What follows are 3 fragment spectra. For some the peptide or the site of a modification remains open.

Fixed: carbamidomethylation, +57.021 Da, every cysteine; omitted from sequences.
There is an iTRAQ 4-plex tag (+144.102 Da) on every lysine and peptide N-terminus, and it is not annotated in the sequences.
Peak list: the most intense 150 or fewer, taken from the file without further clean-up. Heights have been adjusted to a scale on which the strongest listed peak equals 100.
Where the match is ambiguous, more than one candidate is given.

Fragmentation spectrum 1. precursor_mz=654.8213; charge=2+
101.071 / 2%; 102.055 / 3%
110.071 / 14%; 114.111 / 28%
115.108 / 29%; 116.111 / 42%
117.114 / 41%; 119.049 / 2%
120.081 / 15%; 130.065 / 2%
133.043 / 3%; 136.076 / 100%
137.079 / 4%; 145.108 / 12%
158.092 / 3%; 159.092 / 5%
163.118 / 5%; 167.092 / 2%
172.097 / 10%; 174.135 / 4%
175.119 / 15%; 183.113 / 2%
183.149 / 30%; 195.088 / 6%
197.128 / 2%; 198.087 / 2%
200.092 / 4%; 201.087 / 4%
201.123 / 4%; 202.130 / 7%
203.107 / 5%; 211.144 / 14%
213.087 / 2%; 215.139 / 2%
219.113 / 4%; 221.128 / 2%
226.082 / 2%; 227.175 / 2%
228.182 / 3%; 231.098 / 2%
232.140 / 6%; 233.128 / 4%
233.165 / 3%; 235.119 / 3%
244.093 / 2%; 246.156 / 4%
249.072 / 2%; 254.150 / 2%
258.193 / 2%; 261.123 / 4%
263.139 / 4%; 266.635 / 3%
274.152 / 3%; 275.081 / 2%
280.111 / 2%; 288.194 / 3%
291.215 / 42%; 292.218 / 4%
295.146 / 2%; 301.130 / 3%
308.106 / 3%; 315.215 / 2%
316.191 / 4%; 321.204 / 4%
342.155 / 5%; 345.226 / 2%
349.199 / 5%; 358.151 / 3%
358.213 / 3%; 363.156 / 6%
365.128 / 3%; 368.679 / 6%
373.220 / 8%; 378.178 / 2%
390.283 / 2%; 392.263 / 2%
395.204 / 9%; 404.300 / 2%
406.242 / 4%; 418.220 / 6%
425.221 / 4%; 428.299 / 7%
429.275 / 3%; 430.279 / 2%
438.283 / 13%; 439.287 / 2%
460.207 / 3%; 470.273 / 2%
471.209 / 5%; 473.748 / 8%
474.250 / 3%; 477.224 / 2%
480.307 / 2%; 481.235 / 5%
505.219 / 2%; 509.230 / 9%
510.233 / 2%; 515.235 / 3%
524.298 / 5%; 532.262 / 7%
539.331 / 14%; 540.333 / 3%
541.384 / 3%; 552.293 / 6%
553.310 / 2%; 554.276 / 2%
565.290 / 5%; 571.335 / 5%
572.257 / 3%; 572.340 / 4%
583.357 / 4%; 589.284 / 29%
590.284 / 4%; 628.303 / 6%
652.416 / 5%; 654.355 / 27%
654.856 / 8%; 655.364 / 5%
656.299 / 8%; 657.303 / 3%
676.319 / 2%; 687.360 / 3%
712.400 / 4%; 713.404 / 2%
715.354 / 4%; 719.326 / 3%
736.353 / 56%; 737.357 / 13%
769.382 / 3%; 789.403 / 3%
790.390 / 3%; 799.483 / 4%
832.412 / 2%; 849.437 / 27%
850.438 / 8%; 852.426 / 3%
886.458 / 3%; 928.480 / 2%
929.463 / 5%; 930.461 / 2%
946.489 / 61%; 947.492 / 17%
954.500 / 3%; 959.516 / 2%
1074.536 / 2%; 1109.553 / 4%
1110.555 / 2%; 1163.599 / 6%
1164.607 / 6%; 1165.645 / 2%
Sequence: unknown
Precursor neutral mass: 1307.628 Da

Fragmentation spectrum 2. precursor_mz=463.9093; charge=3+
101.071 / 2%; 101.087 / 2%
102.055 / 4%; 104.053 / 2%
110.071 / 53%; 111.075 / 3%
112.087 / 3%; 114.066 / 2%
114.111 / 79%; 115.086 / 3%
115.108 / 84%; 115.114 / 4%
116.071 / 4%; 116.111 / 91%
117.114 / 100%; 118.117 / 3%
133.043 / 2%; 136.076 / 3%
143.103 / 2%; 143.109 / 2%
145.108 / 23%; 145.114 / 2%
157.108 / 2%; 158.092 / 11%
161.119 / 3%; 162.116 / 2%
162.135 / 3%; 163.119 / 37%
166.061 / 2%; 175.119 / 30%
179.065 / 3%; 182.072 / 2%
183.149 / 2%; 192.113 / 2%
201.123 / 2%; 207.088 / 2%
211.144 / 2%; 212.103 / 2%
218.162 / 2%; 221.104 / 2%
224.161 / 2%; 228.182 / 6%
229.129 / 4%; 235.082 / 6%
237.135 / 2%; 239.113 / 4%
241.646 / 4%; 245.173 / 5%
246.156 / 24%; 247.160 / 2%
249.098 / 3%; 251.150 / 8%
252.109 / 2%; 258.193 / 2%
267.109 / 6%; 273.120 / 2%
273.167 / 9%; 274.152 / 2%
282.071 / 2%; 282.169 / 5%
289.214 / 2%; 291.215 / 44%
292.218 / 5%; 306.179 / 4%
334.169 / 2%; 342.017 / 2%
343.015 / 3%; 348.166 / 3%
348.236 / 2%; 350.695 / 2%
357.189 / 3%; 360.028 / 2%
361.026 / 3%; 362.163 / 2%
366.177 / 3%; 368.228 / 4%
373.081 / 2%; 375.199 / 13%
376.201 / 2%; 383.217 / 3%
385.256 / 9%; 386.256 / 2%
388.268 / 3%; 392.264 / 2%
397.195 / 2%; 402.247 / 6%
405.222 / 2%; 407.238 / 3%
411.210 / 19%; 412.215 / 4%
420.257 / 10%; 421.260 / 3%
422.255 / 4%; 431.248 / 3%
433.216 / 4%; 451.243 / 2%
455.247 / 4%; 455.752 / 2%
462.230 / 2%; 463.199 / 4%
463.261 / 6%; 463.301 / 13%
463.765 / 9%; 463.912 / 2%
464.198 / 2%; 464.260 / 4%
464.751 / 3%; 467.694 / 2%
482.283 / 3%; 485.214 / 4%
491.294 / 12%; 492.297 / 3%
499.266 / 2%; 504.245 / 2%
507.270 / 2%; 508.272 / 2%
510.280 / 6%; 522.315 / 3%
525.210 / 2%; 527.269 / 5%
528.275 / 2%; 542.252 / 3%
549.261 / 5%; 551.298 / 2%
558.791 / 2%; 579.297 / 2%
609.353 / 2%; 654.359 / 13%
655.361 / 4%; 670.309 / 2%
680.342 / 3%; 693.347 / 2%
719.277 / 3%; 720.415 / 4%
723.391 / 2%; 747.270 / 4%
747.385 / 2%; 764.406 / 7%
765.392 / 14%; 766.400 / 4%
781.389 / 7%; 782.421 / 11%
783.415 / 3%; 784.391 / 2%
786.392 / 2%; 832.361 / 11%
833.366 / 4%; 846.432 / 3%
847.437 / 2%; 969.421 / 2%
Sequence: ENRPSISSEAR
P(correct): 60%
Precursor neutral mass: 1388.706 Da
Peaks accounted for:
reporter ion: 117.114
reporter ion: 116.111
reporter ion: 115.108
reporter ion: 114.111
y1: 175.119
y2: 246.156
intact tag: 145.108
y3: 375.199
y1-NH3: 158.092
y5: 549.261
b3-NH3: 527.269
y2-NH3: 229.129
reporter ion: 115.114
immonium E: 102.055
y8: 846.432
immonium R-NH3: 112.087
reporter ion isotope: 118.117
y3-H2O: 357.189
y10++: 558.791
b1: 274.152
y2 isotope: 247.160
y3 isotope: 376.201
p+++: 463.912
b8++: 508.272
y8 isotope: 847.437
y1-H2O: 157.108
b3-NH3 isotope: 528.275
y4: 462.230
b8-H2O++: 499.266

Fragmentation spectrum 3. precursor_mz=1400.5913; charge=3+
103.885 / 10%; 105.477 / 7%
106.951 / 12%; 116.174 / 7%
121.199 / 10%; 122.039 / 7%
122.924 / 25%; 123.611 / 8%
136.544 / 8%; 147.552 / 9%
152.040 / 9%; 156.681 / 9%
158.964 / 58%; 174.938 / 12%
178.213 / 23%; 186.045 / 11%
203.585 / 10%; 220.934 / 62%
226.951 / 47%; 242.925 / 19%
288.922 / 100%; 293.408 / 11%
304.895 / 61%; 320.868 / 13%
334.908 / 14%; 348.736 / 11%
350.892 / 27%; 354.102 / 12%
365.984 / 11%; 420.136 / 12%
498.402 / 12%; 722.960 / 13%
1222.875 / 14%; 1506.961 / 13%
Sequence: none found
Precursor neutral mass: 4198.752 Da

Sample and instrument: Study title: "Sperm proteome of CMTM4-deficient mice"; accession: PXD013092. Source organism: Mus musculus. The sample: material: sperm; itraq mix: Cmtm4 knockout and wild type. Protein cleavage by trypsin. Tandem mass spectra were obtained on Q Exactive.